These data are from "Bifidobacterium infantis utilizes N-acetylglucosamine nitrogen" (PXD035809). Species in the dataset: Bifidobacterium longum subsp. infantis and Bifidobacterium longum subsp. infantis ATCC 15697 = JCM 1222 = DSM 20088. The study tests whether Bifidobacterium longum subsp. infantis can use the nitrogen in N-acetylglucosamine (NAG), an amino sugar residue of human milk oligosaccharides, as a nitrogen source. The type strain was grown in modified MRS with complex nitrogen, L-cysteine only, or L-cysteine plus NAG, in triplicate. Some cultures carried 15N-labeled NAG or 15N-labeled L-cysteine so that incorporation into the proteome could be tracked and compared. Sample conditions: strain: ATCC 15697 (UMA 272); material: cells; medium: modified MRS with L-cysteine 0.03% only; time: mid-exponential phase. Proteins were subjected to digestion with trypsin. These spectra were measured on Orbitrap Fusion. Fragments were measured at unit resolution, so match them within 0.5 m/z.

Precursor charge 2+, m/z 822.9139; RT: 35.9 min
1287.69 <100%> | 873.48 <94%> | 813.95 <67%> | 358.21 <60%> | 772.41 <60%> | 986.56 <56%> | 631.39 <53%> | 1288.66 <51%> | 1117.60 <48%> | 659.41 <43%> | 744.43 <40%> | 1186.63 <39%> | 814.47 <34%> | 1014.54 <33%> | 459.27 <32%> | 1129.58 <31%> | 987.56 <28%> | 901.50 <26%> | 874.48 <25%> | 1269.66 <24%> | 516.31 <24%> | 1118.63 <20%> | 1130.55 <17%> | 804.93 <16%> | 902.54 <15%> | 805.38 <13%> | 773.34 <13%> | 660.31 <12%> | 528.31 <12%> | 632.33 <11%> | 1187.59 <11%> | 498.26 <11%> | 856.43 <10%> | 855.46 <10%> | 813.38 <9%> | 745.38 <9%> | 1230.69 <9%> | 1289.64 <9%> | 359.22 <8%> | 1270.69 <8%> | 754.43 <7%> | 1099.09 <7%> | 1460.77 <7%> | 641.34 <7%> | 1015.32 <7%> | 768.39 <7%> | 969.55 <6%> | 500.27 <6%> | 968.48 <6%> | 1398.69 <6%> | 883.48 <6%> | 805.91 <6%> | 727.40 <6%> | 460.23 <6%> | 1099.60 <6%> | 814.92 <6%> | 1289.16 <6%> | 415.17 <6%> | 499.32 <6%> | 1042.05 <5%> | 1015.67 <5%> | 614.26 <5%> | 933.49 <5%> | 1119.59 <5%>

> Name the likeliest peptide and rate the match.
1. ALDDLMIELDGTPNK | very high

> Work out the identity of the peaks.
1287.69: b12; 873.48: y8; 813.95: p-H2O^2; 358.21: y3; 772.41: b7; 986.56: y9; 631.39: y6; 1288.66: b12 isotope; 1117.60: y10; 659.41: b6; 744.43: y7; 1186.63: b11; 1014.54: b9; 459.27: y4; 1129.58: b10; 987.56: y9 isotope; 901.50: b8; 874.48: y8 isotope; 1269.66: b12-H2O; 516.31: y5; 1118.63: y10 isotope; 1130.55: b10 isotope; 902.54: b8 isotope; 773.34: b7 isotope; 660.31: b6 isotope; 528.31: b5; 632.33: y6 isotope; 1187.59: b11 isotope; 498.26: y5-H2O; 856.43: y8-NH3; 855.46: y8-H2O; 745.38: y7 isotope; 1230.69: y11; 359.22: y3 isotope; 1270.69: b12-H2O isotope; 754.43: b7-H2O; 1460.77: y13; 641.34: b6-H2O; 969.55: y9-NH3; 500.27: a5; 968.48: y9-H2O; 883.48: b8-H2O; 727.40: y7-NH3; 460.23: y4 isotope; 1099.60: y10-H2O; 415.17: b4; 614.26: y6-NH3